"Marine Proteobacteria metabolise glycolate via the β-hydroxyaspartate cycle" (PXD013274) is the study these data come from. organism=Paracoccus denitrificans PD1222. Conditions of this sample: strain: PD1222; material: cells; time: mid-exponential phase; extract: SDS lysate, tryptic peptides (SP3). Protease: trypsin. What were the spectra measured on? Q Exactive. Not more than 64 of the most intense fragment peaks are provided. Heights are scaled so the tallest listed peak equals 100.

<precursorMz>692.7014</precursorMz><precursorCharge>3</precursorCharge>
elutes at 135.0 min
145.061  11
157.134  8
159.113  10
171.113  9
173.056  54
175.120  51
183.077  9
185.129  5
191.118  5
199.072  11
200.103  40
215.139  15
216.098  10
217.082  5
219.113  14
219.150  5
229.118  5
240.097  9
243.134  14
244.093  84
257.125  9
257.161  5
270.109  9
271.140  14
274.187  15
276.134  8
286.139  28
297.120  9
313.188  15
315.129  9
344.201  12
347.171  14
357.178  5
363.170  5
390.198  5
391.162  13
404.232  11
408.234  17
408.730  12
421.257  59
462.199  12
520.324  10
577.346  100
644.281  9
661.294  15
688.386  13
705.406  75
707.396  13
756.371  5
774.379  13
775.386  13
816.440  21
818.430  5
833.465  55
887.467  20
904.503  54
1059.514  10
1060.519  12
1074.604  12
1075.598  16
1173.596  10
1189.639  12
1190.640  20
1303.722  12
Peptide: DGAFAQALLDGLAQQGVFVR [0.99]
Modified residues: none
Monoisotopic mass: 2075.0800 Da
Error: +1.1 ppm
Bond coverage: 17 of 19
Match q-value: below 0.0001
Source protein: Aminotransferase (Pden_0652, A1AZS0)
Species: Paracoccus denitrificans
Residues whose order the peaks leave open: D1-G2, Q6-A7
What each peak is: y5 at 577.346, b3 at 244.093, y6 at 705.406, y3 at 421.257, y7 at 833.465, b2 at 173.056, y8 at 904.503, y1 at 175.120, int. AQ at 200.103, int. LDG at 286.139, y7-17 at 816.440, b9 at 887.467, y10 isotope at 1075.598, y2 at 274.187, b7 at 661.294, int. QAL at 313.188, int. FAQ at 347.171, int. AF at 219.113, int. AQA at 271.140, b4 at 391.162, b8 at 774.379, b5 at 462.199, b11 isotope at 1060.519, y10 at 1074.604, y11 at 1189.639, y3-17 at 404.232, a2 at 145.061, b11 at 1059.514, y4 at 520.324, a3 at 216.098, int. QQ at 257.125, int. GL at 171.113, int. GAF at 276.134, int. AL-28 at 157.134, int. AL at 185.129, b8-18 at 756.371, int. LD at 229.118, int. DGLA at 357.178, int. AF-28 at 191.118, a4 at 363.170, y2-17 at 257.161